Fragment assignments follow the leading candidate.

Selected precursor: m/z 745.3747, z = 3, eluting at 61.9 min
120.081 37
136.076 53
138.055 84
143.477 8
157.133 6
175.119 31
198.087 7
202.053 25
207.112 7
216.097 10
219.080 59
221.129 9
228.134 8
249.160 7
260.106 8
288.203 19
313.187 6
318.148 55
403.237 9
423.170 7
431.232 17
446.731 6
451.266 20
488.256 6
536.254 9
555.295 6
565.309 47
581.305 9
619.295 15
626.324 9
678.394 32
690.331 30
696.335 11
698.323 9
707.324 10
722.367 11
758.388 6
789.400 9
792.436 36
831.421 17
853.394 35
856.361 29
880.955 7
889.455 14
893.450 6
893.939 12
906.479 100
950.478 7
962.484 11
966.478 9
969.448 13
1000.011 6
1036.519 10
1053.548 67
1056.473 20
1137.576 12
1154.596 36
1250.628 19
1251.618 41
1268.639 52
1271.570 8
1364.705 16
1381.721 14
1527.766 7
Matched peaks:
- y1 +R, 175.119
- y2 +L, 288.203
- y3 +Y, 451.266
- y4 +N, 565.309
- y5 +L, 678.394
- y6 +N, 792.436
- y7 +N, 906.479
- y8 +F, 1053.548
- y9 +T, 1154.596
- y10 +N, 1268.639
- y11 +L, 1381.721
- b2 +AM[Oxidation], 219.080
- b3 +V, 318.148
- b4 +I, 431.232
- b5 +G, 488.256
- b6 +M, 619.295
- b7 +A, 690.331
- b8 +Y, 853.394
- b9 +L, 966.478
- y7-NH3, 889.455
- y8-NH3, 1036.519
- y9-NH3, 1137.576
- y10-H2O, 1250.628
- y10-NH3, 1251.618
- y11-NH3, 1364.705
- y12-NH3, 1527.766
- y15-NH3++, 893.939
- y16-NH3++, 950.478
- y17-NH3++, 1000.011
- b6-CH4SO, 555.295
- b8-CH4SO, 789.400
- a4, 403.237
- int. NT-H2O, 198.087
- int. NT, 216.097
- int. LN, 228.134
- int. GMA, 260.106
- int. GMAY, 423.170
- F immonium, 120.081
- Y immonium, 136.076
Possible sequences:
#1 AM[Oxidation]VIGMAYLNTFNNLNYLR, high, 99%
Mods: oxidation on M2
Bonds covered: 17 of 18
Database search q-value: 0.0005
Protein match: Chromosome condensation protein dpy-27 (dpy-27, P48996)
Location: 310-328

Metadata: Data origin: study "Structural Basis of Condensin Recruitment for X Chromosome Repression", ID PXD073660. Taxon: Caenorhabditis elegans. Digestion protease: trypsin. MS instrument: Orbitrap Ascend.